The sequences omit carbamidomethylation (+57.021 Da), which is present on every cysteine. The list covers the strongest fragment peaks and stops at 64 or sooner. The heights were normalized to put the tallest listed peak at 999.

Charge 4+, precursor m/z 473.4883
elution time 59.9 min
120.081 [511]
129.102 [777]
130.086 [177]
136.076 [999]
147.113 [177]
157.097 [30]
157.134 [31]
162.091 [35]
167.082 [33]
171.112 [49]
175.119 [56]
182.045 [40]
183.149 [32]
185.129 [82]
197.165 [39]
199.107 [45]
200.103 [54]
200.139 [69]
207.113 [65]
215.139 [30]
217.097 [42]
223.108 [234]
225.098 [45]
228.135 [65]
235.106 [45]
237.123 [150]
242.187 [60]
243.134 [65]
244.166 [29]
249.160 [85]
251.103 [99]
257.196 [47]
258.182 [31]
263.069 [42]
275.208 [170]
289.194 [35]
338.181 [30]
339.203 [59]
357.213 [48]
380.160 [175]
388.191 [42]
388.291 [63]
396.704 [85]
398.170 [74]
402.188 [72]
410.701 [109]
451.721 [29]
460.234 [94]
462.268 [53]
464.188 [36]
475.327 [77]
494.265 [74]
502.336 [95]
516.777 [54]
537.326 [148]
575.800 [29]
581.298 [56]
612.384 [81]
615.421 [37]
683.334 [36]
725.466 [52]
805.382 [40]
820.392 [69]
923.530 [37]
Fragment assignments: {"immonium Y": 136.076, "y(1)-H2O": 129.102, "immonium F": 120.081, "int(SY-CO)": 223.108, "y(1)-NH3": 130.086, "y(1)": 147.113, "b(3)-H2O": 380.160, "y(2)": 275.208, "int(SY)": 251.103, "y(5)": 612.384, "y(4)": 475.327, "b(3)": 398.170, "y(8)^2": 494.265, "a(2)": 207.113, "int(LE)": 243.134, "y(3)": 388.291, "y(8)-CH4SO^2": 462.268, "y(6)": 725.466, "y(2)-H2O": 257.196, "b(2)": 235.106, "int(HS)": 225.098, "int(DM[+15.9949])": 263.069, "b(2)-H2O": 217.097, "y(8)-CH4SO": 923.530, "y(2)-NH3": 258.182, "int(LE-CO)": 215.139, "int(LHS)": 338.181, "y(9)^2": 575.800}
Peptide candidates:
#1 FSYLETYDM[+15.9949]LHSLKK - 99%
Chemical formula: C87H131N19O26S
Monoisotopic mass: 1889.9233 Da
Share of listed intensity explained: 67%
Source protein: Pyruvate ferredoxin/flavodoxin oxidoreductase family protein (TDE_0665, Q73PY0)
Protein's organism: Treponema denticola
Measured neutral mass: 1889.924 Da
Probably mixed in: KIDPNDHVLELINIKK/4 at m/z 473.03, with b(2) 242.187, b(3) 357.213, y(4) 502.336, y(5) 615.421, b(6) 683.334, b(7) 820.392

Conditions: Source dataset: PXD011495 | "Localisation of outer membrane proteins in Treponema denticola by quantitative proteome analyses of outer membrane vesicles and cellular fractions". The sample was sourced from Treponema denticola ATCC 35405. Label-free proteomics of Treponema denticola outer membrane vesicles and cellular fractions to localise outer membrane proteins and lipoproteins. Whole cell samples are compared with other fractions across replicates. Sample details: strain: ATCC 35405. Enzyme: trypsin. Acquired on Q Exactive.